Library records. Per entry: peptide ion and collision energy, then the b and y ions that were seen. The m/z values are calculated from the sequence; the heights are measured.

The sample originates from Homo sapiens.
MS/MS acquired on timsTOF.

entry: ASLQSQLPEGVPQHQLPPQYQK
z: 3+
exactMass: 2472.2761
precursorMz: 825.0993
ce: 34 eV
mz_values: [400.219, 487.251, 615.310, 663.346, 728.394, 760.404, 824.926, 825.446, 857.450, 873.452, 873.483, 929.994]
intensity_values: [0.48, 0.47, 0.27, 0.38, 0.68, 1.00, 0.80, 0.94, 0.60, 0.47, 0.65, 0.77]
label: ["b4", "b5", "b6", "y5", "b7", "y13^2+", "y14^2+", "b8", "b16^2+", "y15^2+", "y7", "y16^2+"]

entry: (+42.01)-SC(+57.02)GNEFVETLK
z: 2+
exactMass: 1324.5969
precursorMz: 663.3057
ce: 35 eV
mz_values: [260.197, 361.245, 490.287, 589.356, 736.424, 865.467]
intensity_values: [1.00, 0.93, 0.89, 0.71, 0.73, 0.89]
label: ["y2", "y3", "y4", "y5", "y6", "y7"]

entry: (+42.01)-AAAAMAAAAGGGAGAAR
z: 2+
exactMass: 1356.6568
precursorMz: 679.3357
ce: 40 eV
mz_values: [256.129, 327.166, 445.252, 458.207, 502.273, 529.244, 559.295, 600.281, 616.316, 671.318, 687.353, 758.390, 829.427, 900.465, 1031.505, 1102.542]
intensity_values: [0.38, 1.00, 0.08, 0.32, 0.31, 0.42, 0.21, 0.37, 0.50, 0.14, 0.58, 0.22, 0.83, 0.75, 0.18, 0.25]
label: ["b3", "b4", "y5", "b5", "y6", "b6", "y7", "b7", "y8", "b8", "y9", "y10", "y11", "y12", "y13", "y14"]

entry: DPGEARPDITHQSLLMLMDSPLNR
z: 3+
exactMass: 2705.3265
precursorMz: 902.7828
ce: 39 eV
mz_values: [499.299, 586.331, 659.313, 701.358, 702.829, 723.342, 759.371, 759.394, 815.913, 827.924, 832.398, 838.369, 881.433, 934.990, 937.975, 945.482, 951.453, 1003.495, 1041.030, 1052.501, 1061.009, 1076.523, 1104.525, 1189.560, 1189.607, 1389.723]
intensity_values: [0.67, 0.65, 0.23, 0.32, 0.76, 0.56, 0.89, 0.76, 0.85, 0.58, 0.61, 0.68, 1.00, 0.91, 0.88, 0.65, 0.71, 0.51, 0.43, 0.57, 0.89, 0.49, 0.64, 0.25, 0.57, 0.56]
label: ["y4", "y5", "b12^2+", "y6", "b13^2+", "b7", "b14^2+", "y13^2+", "b15^2+", "y14^2+", "y7", "b8", "b16^2+", "y16^2+", "b17^2+", "y8", "b9", "b18^2+", "y18^2+", "b10", "b19^2+", "y9", "b20^2+", "b11", "y10", "y12"]